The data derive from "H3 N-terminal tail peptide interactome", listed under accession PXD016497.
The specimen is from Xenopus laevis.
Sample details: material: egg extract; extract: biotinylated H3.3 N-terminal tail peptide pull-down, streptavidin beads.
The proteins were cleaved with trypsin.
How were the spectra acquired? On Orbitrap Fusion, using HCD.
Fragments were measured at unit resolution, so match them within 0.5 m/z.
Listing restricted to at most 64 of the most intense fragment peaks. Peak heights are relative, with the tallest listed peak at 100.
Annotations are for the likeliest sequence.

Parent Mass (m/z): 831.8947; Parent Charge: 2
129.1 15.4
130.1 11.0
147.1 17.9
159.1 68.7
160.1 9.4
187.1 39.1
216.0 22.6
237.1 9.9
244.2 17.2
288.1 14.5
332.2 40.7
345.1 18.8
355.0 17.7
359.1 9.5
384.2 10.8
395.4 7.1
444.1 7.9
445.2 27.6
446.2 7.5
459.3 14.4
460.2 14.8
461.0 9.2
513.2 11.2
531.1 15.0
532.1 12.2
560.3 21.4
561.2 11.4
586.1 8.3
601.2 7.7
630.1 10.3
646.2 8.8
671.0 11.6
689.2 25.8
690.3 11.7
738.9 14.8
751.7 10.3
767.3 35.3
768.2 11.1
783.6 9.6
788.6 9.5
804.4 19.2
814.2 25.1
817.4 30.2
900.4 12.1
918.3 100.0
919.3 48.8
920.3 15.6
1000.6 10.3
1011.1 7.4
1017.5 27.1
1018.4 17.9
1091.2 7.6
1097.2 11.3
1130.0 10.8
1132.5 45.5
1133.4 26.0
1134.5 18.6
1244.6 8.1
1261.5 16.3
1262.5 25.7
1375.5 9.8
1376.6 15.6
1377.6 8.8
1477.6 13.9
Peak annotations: y1 (147.1) | a2 (159.1) | b2 (187.1) | b3 (288.1) | y4 (332.2) | b4-H2O (384.2) | y5 (445.2) | y5+i (446.2) | y9^2 (460.2) | b5-H2O (513.2) | b5 (531.1) | y6 (560.3) | b6 (646.2) | y7 (689.2) | y7+i (690.3) | y14^2 (738.9) | y15^2 (788.6) | y8 (817.4) | y9-H2O (900.4) | y9 (918.3) | y9+i (919.3) | y10 (1017.5) | y10+i (1018.4) | y11 (1132.5) | y11+i (1133.4) | y12-NH3 (1244.6) | y12 (1261.5) | y13 (1375.5)
Best hit: SVTNEDVTQEDLGGAK (99%)
PTMs: none
Chemical formula: C67H111N19O30
Precursor error: +0.3 ppm
Explained intensity: 59%
Cleavages seen: 13 of 15
Precursor neutral mass: 1661.775 Da